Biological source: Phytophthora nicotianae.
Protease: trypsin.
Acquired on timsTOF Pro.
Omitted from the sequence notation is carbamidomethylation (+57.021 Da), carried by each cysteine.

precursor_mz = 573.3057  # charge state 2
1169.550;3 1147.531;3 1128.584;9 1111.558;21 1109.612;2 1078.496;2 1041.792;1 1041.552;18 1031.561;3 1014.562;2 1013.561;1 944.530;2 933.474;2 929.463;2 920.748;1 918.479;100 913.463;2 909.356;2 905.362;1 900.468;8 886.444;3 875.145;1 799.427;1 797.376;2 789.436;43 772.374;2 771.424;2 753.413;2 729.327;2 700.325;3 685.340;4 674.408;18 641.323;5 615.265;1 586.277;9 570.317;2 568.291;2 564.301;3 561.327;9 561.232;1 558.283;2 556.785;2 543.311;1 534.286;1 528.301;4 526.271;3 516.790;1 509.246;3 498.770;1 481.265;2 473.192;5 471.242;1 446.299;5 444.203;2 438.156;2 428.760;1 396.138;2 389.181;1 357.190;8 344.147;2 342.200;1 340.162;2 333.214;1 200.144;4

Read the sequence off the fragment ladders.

Precursor m/z 573.3057, charge 2+, neutral mass 1144.597 Da.

y ladder, read from the C-terminal end, beginning with water plus a proton (19.018):
y(n) 333.214: +314.196 = a gap (residues unknown)
y(n) 446.299: +113.085 = L/I
y(n) 561.327: +115.028 = D
y(n) 674.408: +113.081 = L/I
y(n) 789.436: +115.028 = D
y(n) 918.479: +129.043 = E
y(n) 1031.561: +113.082 = L/I
From the last y ion to the whole peptide (MH+): 114.04 = N

Together the steps give NLEDLDL<314.196>, with each open stretch written as its mass. Mass does not tell L from I, so L stands for either.

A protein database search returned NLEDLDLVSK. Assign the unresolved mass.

Gap 314.196 -> VSK (314.195)
Calculated mass 1144.598 Da; observed 1144.597 Da.

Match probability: 99%
Fragment ions:
y3	333.214
y4	446.299
y5	561.327
y6	674.408
y7	789.436
y8	918.479
y9	1031.561
b6	700.325
y5-H2O	543.311
y7-H2O	771.424
y8-H2O	900.468
y9-H2O	1013.561
p-H2O 2+	564.301
LDL internal	342.200
DLD internal	344.147
LEDL internal	471.242
EDLD internal	473.192
y9-H2O 13C	1014.562